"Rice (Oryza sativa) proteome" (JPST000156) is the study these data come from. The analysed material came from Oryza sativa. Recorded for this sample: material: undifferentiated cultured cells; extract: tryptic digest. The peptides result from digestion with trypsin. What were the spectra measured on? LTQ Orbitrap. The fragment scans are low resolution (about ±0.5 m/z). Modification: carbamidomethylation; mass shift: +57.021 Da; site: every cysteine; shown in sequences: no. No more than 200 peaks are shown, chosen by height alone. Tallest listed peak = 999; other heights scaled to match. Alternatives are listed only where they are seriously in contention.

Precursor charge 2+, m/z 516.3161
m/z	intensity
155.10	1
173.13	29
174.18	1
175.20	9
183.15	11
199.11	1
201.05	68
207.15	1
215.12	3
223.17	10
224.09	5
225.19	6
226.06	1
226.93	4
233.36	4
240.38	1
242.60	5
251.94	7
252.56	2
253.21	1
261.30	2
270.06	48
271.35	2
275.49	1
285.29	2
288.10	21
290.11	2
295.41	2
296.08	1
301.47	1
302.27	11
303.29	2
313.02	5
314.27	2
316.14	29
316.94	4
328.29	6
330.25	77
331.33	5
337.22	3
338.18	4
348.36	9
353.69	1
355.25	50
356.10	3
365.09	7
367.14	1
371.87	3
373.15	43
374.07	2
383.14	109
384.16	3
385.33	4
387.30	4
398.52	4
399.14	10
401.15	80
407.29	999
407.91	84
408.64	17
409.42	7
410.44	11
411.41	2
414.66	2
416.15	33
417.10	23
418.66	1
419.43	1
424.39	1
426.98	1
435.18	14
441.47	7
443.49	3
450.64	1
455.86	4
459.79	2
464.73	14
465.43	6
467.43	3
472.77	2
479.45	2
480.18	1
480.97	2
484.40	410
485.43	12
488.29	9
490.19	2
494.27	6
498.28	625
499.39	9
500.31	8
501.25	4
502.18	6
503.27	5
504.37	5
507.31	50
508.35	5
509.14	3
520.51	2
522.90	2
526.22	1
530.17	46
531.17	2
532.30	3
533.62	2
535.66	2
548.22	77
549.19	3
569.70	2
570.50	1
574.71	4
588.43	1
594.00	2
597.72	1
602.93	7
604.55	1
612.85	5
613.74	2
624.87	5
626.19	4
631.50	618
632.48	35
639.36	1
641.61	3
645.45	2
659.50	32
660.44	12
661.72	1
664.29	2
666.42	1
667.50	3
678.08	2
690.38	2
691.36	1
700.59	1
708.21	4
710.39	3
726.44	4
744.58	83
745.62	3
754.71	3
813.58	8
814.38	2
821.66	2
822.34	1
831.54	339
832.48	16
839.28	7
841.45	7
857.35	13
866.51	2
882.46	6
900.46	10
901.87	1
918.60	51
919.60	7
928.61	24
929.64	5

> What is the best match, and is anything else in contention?
* ISSIFPVIR	0.99

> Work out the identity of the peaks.
a(2)+ at 173.13, b(2)+ at 201.05, b(4)-H2O+ at 383.14, b(4)-H2O+ 13C at 384.16, b(4)+ at 401.15, y(7)-H2O++ at 407.29, y(4)+ at 484.40, y(4)+ 13C at 485.43, p-H2O++ at 507.31, b(5)+ at 548.22, b(5)+ 13C at 549.19, y(5)+ at 631.50, y(5)+ 13C at 632.48, y(6)+ at 744.58, y(6)+ 13C at 745.62, y(7)+ at 831.54, y(7)+ 13C at 832.48, y(8)+ at 918.60, y(8)+ 13C at 919.60

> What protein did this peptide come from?
THO complex subunit 2 (P0413C03.13, Q5JLC8), residues 1202 to 1210 (other genes whose proteins hold it: 2).